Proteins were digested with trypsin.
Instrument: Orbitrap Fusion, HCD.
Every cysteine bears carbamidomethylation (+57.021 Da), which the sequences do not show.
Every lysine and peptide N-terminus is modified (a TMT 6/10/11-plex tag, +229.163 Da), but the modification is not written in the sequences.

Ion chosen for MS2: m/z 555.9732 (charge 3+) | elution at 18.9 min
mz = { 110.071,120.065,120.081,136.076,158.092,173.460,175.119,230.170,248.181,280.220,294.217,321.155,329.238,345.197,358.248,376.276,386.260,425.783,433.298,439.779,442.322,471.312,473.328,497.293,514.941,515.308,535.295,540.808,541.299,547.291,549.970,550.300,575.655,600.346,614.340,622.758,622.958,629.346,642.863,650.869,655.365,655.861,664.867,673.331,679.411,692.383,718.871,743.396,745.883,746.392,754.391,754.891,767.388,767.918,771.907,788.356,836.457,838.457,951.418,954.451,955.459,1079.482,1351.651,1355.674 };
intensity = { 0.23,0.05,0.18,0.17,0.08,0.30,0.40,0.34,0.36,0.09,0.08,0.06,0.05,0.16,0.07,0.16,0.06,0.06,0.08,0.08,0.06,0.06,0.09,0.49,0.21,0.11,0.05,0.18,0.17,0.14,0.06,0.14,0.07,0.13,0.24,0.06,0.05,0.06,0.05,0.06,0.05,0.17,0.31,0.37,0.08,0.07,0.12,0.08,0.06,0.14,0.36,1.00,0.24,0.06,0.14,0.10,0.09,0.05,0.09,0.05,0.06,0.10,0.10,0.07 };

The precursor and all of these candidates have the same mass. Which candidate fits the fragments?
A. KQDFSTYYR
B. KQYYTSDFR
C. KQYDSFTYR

KQYDSFTYR, option C. b and y ions matched: 7 for A, 8 for B and 13 for C.

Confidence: almost certain
Peak labels:
Imm-F 120.081
Imm-Y 136.076
y1-NH3 158.092
y1 175.119
tag ion 230.170
b1 2+ 294.217
y2-NH3 321.155
b2 2+ 358.248
b3 2+ 439.779
b4 2+ 497.293
b5 2+ 540.808
p-H2O 3+ 549.970
p-NH3 3+ 550.300
b6 2+ 614.340
b7-H2O 2+ 655.861
b7 2+ 664.867
y5 673.331
b8 2+ 746.392
y6 788.356
y7 951.418
y8 1079.482